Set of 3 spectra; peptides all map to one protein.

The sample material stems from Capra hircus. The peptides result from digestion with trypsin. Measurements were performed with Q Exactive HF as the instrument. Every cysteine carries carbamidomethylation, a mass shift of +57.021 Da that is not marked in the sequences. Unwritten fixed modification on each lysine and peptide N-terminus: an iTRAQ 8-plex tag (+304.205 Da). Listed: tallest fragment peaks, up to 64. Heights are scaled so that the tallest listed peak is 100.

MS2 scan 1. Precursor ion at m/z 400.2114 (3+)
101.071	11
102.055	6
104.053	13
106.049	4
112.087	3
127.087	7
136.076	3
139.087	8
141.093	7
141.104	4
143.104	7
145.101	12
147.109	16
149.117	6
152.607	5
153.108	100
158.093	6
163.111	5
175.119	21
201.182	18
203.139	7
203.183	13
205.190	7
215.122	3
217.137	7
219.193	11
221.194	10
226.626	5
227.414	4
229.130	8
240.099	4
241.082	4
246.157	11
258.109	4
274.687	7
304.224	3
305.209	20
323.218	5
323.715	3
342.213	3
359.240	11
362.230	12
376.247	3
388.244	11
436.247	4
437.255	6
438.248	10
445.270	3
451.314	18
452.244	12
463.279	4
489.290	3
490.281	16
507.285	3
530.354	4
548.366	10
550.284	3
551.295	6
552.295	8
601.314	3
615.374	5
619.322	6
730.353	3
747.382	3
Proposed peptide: M[Oxidation]QEMIAR
Chance of being right: 0.99
Matched peaks:
101.071	11	imm Q
102.055	6	imm E
104.053	13	imm M
106.049	4	?
112.087	3	imm R-NH3
127.087	7	?
136.076	3	?
139.087	8	?
141.093	7	?
141.104	4	?
143.104	7	?
145.101	12	?
147.109	16	?
149.117	6	?
152.607	5	?
153.108	100	?
158.093	6	y1-NH3
163.111	5	?
175.119	21	y1
201.182	18	?
203.139	7	?
203.183	13	?
205.190	7	?
215.122	3	?
217.137	7	?
219.193	11	?
221.194	10	?
226.626	5	?
227.414	4	?
229.130	8	y2-NH3
240.099	4	?
241.082	4	?
246.157	11	y2
258.109	4	?
274.687	7	?
304.224	3	?
305.209	20	?
323.218	5	?
323.715	3	?
342.213	3	y3-NH3
359.240	11	y3
362.230	12	?
376.247	3	?
388.244	11	?
436.247	4	?
437.255	6	?
438.248	10	?
445.270	3	?
451.314	18	?
452.244	12	b1
463.279	4	?
489.290	3	?
490.281	16	y4
507.285	3	?
530.354	4	?
548.366	10	?
550.284	3	?
551.295	6	?
552.295	8	?
601.314	3	y5-H2O
615.374	5	?
619.322	6	y5
730.353	3	y6-NH3
747.382	3	y6

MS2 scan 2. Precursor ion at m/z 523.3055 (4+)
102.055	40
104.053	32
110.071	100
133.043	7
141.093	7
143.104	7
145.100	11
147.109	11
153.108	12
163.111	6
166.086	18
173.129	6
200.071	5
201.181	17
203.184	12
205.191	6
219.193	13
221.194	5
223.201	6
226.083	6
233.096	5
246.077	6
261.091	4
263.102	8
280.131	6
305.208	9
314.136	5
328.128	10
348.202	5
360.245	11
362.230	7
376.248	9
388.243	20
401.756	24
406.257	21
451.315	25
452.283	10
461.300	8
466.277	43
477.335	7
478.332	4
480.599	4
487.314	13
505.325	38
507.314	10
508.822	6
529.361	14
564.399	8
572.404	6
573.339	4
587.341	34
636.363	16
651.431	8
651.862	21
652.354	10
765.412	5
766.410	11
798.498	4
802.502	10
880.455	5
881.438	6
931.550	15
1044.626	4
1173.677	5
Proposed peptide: RILDEIEEHSIK
Chance of being right: 0.99
Matched peaks:
102.055	40	imm E
104.053	32	?
110.071	100	imm H
133.043	7	?
141.093	7	?
143.104	7	?
145.100	11	?
147.109	11	?
153.108	12	?
163.111	6	?
166.086	18	?
173.129	6	?
200.071	5	?
201.181	17	?
203.184	12	?
205.191	6	?
219.193	13	?
221.194	5	?
223.201	6	?
226.083	6	?
233.096	5	?
246.077	6	?
261.091	4	?
263.102	8	?
280.131	6	?
305.208	9	whole tag
314.136	5	?
328.128	10	?
348.202	5	?
360.245	11	?
362.230	7	?
376.248	9	?
388.243	20	?
401.756	24	b4^2
406.257	21	?
451.315	25	y1
452.283	10	?
461.300	8	?
466.277	43	b5^2
477.335	7	?
478.332	4	?
480.599	4	b9^3
487.314	13	?
505.325	38	?
507.314	10	?
508.822	6	?
529.361	14	?
564.399	8	y2
572.404	6	?
573.339	4	?
587.341	34	b7^2
636.363	16	?
651.431	8	y3
651.862	21	b8^2
652.354	10	?
765.412	5	?
766.410	11	?
798.498	4	?
802.502	10	b4
880.455	5	?
881.438	6	?
931.550	15	b5
1044.626	4	b6
1173.677	5	b7

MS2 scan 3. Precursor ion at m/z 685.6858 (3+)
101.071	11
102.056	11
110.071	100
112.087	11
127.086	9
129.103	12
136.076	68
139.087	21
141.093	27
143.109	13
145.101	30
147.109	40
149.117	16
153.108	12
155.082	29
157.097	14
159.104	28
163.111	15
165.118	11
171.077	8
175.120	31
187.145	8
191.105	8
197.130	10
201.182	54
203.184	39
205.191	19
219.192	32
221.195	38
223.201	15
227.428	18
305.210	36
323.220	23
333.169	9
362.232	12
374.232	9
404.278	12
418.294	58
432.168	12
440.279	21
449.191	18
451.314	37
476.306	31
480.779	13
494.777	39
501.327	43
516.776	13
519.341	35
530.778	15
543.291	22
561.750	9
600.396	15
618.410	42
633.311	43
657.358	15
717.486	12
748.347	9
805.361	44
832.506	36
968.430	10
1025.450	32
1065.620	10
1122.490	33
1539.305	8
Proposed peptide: LTVVDTPGYGDAINCR
Chance of being right: 0.99
Matched peaks:
101.071	11	?
102.056	11	?
110.071	100	?
112.087	11	imm R-NH3
127.086	9	?
129.103	12	?
136.076	68	imm Y
139.087	21	?
141.093	27	?
143.109	13	?
145.101	30	?
147.109	40	?
149.117	16	?
153.108	12	?
155.082	29	?
157.097	14	?
159.104	28	?
163.111	15	?
165.118	11	?
171.077	8	?
175.120	31	y1
187.145	8	?
191.105	8	?
197.130	10	?
201.182	54	?
203.184	39	?
205.191	19	?
219.192	32	?
221.195	38	?
223.201	15	?
227.428	18	?
305.210	36	whole tag
323.220	23	?
333.169	9	?
362.232	12	?
374.232	9	?
404.278	12	?
418.294	58	b1
432.168	12	y3-NH3
440.279	21	?
449.191	18	y3
451.314	37	?
476.306	31	?
480.779	13	?
494.777	39	?
501.327	43	b2-H2O
516.776	13	?
519.341	35	b2
530.778	15	?
543.291	22	?
561.750	9	y10^2
600.396	15	b3-H2O
618.410	42	b3
633.311	43	y5
657.358	15	?
717.486	12	b4
748.347	9	y6
805.361	44	y7
832.506	36	b5
968.430	10	y8
1025.450	32	y9
1065.620	10	?
1122.490	33	y10
1539.305	8	?

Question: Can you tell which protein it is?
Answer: Septin (SEPTIN2, A0A452G8J5).

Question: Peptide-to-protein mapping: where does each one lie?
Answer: LTVVDTPGYGDAINCR (97-112), RILDEIEEHSIK (198-209), MQEMIAR (332-338).

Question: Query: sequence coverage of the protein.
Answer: Covered: 35 of 361 residues = 10%.